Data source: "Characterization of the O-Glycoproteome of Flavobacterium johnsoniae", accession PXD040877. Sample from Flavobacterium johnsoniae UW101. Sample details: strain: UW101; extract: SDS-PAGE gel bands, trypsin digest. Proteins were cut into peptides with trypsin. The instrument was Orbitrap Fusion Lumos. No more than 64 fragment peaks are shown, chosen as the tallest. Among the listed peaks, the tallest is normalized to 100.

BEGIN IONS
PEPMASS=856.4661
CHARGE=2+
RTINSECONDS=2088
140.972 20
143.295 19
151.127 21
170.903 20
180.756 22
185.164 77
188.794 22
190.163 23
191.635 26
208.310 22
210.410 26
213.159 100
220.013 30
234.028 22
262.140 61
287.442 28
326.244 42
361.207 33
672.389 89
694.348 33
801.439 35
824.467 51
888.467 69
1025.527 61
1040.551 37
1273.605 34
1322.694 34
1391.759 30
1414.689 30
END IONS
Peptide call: IVLLTM(ox)HSEPLTVDK
Certainty: almost certain
Molecular formula: C76H130N18O24S
Calculated monoisotopic mass: 1710.9226 Da
Intensity explained: 65%
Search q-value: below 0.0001
Taxon: Flavobacterium johnsoniae
Measured neutral mass: 1710.918 Da
Order not fixed by the main ion series: I1-V2, T5-M6, P10-T12, D14-K15
Peak labels:
m/z 185.164: a2
m/z 213.159: b2
m/z 262.140: y2
m/z 326.244: b3
m/z 361.207: y3
m/z 672.389: y6
m/z 801.439: y7
m/z 824.467: b7
m/z 888.467: y8
m/z 1025.527: y9
m/z 1040.551: b9
m/z 1273.605: y11
m/z 1322.694: y12-64